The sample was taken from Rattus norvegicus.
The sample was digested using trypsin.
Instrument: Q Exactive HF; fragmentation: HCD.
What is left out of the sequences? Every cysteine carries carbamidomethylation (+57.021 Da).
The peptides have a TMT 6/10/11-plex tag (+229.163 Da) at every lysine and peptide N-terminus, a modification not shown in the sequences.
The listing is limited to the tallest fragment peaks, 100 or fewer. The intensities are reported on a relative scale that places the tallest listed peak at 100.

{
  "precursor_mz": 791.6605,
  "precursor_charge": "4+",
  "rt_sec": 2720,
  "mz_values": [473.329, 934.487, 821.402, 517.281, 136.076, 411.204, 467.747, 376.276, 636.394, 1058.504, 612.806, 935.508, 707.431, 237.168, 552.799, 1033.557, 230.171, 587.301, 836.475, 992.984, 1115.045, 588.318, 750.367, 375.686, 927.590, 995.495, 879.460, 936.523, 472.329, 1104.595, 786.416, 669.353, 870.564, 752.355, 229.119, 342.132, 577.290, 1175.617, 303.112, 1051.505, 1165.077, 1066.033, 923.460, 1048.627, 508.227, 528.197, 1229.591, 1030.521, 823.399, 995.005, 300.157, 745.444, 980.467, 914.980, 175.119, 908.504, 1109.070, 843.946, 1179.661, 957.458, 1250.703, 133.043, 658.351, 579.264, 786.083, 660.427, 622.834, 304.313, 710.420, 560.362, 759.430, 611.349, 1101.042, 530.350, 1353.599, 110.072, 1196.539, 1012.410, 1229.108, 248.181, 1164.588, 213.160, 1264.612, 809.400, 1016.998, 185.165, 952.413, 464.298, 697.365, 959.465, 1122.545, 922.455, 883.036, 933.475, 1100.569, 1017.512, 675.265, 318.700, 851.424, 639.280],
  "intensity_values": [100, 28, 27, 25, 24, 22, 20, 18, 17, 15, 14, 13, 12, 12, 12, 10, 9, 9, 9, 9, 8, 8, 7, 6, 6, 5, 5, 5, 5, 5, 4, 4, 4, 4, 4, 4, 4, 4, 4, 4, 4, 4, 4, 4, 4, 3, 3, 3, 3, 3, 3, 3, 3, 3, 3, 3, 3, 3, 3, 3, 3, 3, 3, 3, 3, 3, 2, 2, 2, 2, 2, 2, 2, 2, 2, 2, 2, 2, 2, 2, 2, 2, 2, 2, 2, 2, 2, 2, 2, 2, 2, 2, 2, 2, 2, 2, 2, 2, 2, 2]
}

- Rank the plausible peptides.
  DGGQYALVAACAAGGQGHAMIVEAYPK - 99%

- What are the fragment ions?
  110.072 imm H, 133.043 imm C(cam), 136.076 imm Y, 185.165 LV-28 internal, 213.160 LV internal, 229.119 VE internal, 230.171 cleaved tag, 237.168 y2^2, 300.157 VEA internal, 303.112 AAC internal, 318.700 y3^2, 376.276 y1, 473.329 y2, 587.301 b4, 636.394 y3, 707.431 y4, 750.367 b5, 821.402 b6, 836.475 y5, 843.946 y14^2, 879.460 y15^2, 914.980 y16^2, 934.487 b7, 957.458 b18^2, 992.984 b19^2, 995.005 y17^2, 1030.521 y18^2, 1033.557 b8, 1048.627 y7, 1058.504 b20^2, 1066.033 y19^2, 1104.595 b9, 1115.045 b21^2, 1164.588 b22^2, 1175.617 b10, 1179.661 y8, 1229.108 b23^2, 1250.703 y9, 1264.612 b24^2